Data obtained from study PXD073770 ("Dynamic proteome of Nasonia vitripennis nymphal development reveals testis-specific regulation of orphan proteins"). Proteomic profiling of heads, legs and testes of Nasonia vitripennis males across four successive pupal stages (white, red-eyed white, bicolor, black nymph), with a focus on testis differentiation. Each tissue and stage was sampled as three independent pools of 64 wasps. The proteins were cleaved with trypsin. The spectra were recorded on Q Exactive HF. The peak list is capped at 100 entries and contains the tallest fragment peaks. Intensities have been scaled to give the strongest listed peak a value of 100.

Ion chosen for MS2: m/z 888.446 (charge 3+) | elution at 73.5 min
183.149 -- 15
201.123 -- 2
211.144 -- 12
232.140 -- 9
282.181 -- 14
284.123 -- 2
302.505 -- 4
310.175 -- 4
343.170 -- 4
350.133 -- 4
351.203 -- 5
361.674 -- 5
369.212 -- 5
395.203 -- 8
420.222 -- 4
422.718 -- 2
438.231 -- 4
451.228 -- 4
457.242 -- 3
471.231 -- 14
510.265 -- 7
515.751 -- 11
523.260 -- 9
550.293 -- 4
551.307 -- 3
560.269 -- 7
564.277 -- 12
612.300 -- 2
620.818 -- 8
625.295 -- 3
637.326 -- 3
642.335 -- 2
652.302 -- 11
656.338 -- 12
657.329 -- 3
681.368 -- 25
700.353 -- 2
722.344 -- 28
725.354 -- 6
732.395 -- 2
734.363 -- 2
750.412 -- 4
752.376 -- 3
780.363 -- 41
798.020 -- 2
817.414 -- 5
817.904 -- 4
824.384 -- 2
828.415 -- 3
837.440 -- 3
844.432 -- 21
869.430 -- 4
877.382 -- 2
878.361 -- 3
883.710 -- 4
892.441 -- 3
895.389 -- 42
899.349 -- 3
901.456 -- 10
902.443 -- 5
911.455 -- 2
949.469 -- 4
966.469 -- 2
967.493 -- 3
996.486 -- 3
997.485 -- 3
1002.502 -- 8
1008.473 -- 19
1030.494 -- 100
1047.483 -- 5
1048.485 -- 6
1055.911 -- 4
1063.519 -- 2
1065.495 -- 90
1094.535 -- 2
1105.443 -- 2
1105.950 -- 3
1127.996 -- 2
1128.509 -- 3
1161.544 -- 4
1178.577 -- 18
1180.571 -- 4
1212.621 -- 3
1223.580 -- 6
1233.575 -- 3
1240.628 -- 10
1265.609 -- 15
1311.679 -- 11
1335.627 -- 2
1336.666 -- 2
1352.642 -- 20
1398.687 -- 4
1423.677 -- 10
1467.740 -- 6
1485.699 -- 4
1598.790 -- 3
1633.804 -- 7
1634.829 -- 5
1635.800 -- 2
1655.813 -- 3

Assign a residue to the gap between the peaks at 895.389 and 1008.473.
The two peaks differ by 113.084; this matches leucine or isoleucine (L/I), residue mass 113.084.

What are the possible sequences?
RADGAPIYGEPLASSLGIDGAEQYGR
Est. probability: 0.90
Not ruled out: none close

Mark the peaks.
b10: 1030.494
y10: 1065.495
y8: 895.389
y7: 780.363
b7: 681.368
b8: 844.432
y13: 1352.642
y9: 1008.473
y11: 1178.577
internal PI-CO: 183.149
y12: 1265.609
internal API: 282.181
b5: 471.231
internal PI: 211.144
b11++: 564.277
b13++: 656.338
b13: 1311.679
y5: 652.302
b10++: 515.751
y14: 1423.677
b12: 1240.628
b9: 901.456
y4: 523.260
y2: 232.140
b12++: 620.818
y3: 395.203
a10: 1002.502
y16: 1633.804
internal PIYGE: 560.269
y10-H2O isotope: 1048.485
y10-H2O: 1047.483
y16++: 817.414
internal PLAS: 369.212
internal YGE: 350.133
b9++: 451.228
b3: 343.170
y11-NH3: 1161.544
b14: 1398.687
b17++: 828.415
y8-NH3: 878.361
b15-H2O++: 734.363
b12-NH3++: 612.300
internal SL: 201.123
y8-H2O: 877.382
y13-NH3: 1335.627
internal GEP: 284.123
b8++: 422.718